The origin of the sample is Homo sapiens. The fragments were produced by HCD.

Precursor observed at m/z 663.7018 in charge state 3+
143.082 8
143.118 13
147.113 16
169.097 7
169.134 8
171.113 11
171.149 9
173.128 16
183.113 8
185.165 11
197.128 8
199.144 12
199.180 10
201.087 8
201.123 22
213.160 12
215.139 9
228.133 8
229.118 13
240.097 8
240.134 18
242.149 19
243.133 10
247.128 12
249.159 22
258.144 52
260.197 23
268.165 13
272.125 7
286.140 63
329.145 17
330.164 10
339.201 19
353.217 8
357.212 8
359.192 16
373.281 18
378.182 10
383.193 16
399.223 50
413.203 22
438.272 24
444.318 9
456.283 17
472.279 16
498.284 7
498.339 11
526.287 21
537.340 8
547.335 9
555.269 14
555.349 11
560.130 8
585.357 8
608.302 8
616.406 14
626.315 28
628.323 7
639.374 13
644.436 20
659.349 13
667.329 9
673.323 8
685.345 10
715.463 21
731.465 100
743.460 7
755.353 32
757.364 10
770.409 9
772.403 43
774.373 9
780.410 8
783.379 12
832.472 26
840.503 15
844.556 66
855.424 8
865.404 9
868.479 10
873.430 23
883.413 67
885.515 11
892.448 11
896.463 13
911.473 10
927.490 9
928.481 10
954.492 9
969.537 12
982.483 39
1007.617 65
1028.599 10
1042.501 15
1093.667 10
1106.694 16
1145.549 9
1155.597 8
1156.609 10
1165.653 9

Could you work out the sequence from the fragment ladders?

Given a precursor m/z of 663.7018 and a charge of 3+, the neutral mass equals 1988.084 Da.

y series from the C-terminal end, starting value H2O + H+ (19.018):
y1 147.113: +128.095 = K
y2 260.197: +113.084 = L/I
y3 373.281: +113.084 = L/I
y4 444.318: +71.037 = A
y6 644.436: +200.118 = a gap consistent with L/I + S, or T + V
y7 731.465: +87.029 = S
y8 844.556: +113.091 = L/I
y9 1007.617: +163.061 = Y
MH+ exceeds the last y ion by 981.47, corresponding to an unassigned stretch

b fragments, read from the N-terminus, starting with one proton (1.007):
b2 169.097: +168.090 = a gap consistent with A + P
b3 240.134: +71.037 = A
b4 339.201: +99.067 = V
b? 626.315: +287.114 = a gap consistent with T + W
b? 755.353: +129.038 = E
b? 883.413: +128.060 = Q
b? 982.483: +99.070 = V
b? 1145.549: +163.066 = Y

These steps get as far as [168.090 Da]AV[287.114 Da]EQVYLS[200.118 Da]ALLK, leaving the gaps open. Leu and Ile weigh the same, so both are written L.

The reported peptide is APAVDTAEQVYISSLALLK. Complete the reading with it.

AP weighs 168.090, for the gap of 168.090.
DTA weighs 287.112, for the gap of 287.114.
SL weighs 200.116, for the gap of 200.118.
Total: 1988.083 Da calculated, 1988.084 Da from the precursor.

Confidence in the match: confident, 99%
Interpreted peaks:
147.11  y1 +K
260.20  y2 +L
373.28  y3 +L
444.32  y4 +A
644.44  y6 +SL
731.47  y7 +S
844.56  y8 +I
1007.62  y9 +Y
169.10  b2 +AP
240.13  b3 +A
339.20  b4 +V
626.32  b7 +DTA
755.35  b8 +E
883.41  b9 +Q
982.48  b10 +V
1145.55  b11 +Y
608.30  b7-18
865.40  b9-18
855.42  a9
954.49  a10
268.17  internal PAV
286.14  internal AVD
329.15  internal AEQ
359.19  internal SSLA
383.19  internal PAVD